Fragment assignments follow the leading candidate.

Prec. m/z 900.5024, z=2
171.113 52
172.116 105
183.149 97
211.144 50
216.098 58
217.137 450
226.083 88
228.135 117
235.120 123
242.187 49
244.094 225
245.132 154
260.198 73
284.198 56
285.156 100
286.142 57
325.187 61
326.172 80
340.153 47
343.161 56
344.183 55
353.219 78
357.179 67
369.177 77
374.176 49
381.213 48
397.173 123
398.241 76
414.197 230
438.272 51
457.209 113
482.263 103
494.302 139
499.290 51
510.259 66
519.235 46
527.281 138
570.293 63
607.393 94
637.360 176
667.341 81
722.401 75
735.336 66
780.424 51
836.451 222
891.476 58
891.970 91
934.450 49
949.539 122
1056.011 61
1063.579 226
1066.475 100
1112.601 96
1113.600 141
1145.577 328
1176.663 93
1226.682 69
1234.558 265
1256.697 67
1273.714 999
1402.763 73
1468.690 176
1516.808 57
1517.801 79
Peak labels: y11 1273.714; internal GINE 414.197; y9 1063.579; y7 836.451; y11²⁺ 637.360; y4 494.302; b5 527.281; y8 949.539; internal NIND 457.209; internal GIN 285.156; y5 607.393; y10 1176.663; internal PININD 667.341; y13 M+1 1517.801; b4 398.241; y6 722.401; y2 260.198; y12 1402.763; internal INE 357.179; y11-NH3 1256.697; b5-NH3 510.259; internal PIN 325.187; y13 1516.808; internal IND 343.161; b3 284.198; b2 171.113; a5 499.290; internal PINI 438.272; y2-H2O 242.187; b4-NH3 381.213
Peptide: LGINEPININDISFIK (very strong)
Bond coverage: 12 of 15
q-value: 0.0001
Measured neutral mass: 1798.990 Da
Order not shown by the fragments: L1-G2, S13-F14, I15-K16

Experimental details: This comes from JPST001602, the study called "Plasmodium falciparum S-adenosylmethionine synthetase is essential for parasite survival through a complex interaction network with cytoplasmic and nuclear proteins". The study characterises S-adenosylmethionine synthetase (PfSAMS) of Plasmodium falciparum with a conditional knockdown and proximity-dependent biotin identification (BioID). Parasite lines expressing PfSAMS fused to GFP-BirA were biotin-labelled, and biotinylated proteins from schizonts or gametocytes were enriched on streptavidin and compared with controls to define the PfSAMS interaction network. Recorded for this sample: organism: Plasmodium falciparum; strain: NF54; extract: streptavidin pull-down of biotinylated proteins; method: nanoLC-MS/MS Orbitrap Exploris 480 DDA positive mode. The digest was prepared with trypsin. Fragmentation was done with HCD.